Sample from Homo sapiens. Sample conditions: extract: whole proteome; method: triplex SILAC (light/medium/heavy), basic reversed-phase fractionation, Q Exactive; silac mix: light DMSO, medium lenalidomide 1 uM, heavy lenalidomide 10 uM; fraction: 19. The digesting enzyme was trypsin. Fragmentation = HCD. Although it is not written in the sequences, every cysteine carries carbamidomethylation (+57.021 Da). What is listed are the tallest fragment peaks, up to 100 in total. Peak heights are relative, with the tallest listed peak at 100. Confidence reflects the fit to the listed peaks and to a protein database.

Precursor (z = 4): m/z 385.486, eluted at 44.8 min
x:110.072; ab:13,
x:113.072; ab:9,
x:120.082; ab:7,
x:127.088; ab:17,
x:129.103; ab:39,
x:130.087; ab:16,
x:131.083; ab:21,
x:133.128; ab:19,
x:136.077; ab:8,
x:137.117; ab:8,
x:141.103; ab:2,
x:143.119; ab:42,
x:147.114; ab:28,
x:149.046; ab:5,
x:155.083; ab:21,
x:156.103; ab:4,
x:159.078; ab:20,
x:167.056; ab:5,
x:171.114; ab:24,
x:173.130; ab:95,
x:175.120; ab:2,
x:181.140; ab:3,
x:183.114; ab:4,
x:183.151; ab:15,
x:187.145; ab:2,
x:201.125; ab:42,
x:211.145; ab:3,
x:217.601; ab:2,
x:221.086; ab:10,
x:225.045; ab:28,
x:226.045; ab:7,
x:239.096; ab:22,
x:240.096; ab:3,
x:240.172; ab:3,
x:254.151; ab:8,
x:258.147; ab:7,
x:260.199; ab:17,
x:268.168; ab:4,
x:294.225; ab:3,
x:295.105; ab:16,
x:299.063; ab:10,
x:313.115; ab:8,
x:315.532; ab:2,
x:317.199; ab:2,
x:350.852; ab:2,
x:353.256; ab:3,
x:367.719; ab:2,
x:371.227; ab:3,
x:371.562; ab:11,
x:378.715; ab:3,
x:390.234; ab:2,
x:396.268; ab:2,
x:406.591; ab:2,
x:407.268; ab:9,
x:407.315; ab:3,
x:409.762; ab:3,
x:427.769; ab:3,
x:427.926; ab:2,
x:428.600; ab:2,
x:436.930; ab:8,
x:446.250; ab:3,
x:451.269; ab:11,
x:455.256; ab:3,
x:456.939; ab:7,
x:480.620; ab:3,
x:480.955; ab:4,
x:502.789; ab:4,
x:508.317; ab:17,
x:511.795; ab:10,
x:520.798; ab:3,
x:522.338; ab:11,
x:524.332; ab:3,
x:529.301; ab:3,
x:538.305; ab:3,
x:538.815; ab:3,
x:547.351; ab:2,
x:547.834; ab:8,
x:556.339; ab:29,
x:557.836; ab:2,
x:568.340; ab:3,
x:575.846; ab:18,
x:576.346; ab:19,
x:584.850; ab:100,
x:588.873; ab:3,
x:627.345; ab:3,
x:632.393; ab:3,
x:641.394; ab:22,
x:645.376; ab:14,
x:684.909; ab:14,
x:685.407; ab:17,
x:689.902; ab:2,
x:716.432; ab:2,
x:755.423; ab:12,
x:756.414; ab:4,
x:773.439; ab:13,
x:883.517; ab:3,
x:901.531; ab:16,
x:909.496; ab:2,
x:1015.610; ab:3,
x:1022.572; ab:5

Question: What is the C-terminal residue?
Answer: Lysine, i.e. K.

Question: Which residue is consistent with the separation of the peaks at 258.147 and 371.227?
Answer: Difference 113.080, in line with leucine or isoleucine (L/I) (residue mass 113.084).

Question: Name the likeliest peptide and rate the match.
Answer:
1. VASLGPIKQHTFLK | high, 99%

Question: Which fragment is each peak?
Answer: 110.07 (immonium H) | 120.08 (immonium F) | 127.09 (int GP-CO) | 129.10 (y1-H2O) | 130.09 (y1-NH3) | 131.08 (int AS-CO) | 143.12 (a2) | 147.11 (y1) | 155.08 (int GP) | 159.08 (int AS) | 171.11 (b2) | 173.13 (int SL-CO) | 183.11 (int SL-H2O) | 183.15 (int PI-CO) | 201.13 (int SL) | 211.15 (int PI) | 258.15 (b3) | 260.20 (y2) | 268.17 (int LGP) | 371.23 (b4) | 390.23 (y10+++) | 407.27 (y3) | 427.93 (y11+++) | 451.27 (y7++) | 456.94 (y12+++) | 480.62 (y13+++) | 480.96 (y13+++ iso1) | 508.32 (y4) | 556.34 (y9++) | 575.85 (y10-H2O++) | 576.35 (y10-H2O++ iso1) | 584.85 (y10++) | 632.39 (y11-H2O++) | 641.39 (y11++) | 645.38 (y5) | 684.91 (y12++) | 685.41 (y12++ iso1) | 755.42 (y6-H2O) | 756.41 (y6-NH3) | 773.44 (y6) | 883.52 (y7-H2O) | 901.53 (y7)

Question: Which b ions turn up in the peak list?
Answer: b2, b3 and b4.

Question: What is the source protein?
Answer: Protein arginine methyltransferase NDUFAF7, mitochondrial (NDUFAF7, Q7L592), residues 348 to 361.

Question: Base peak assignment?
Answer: m/z: 584.850 | Ion: y10++ | Description: the last 10 residues (GPIKQHTFLK), charge 2+

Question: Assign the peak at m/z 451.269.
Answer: m/z 451.269 corresponds to y7++, i.e. the last 7 residues (KQHTFLK), charge 2+.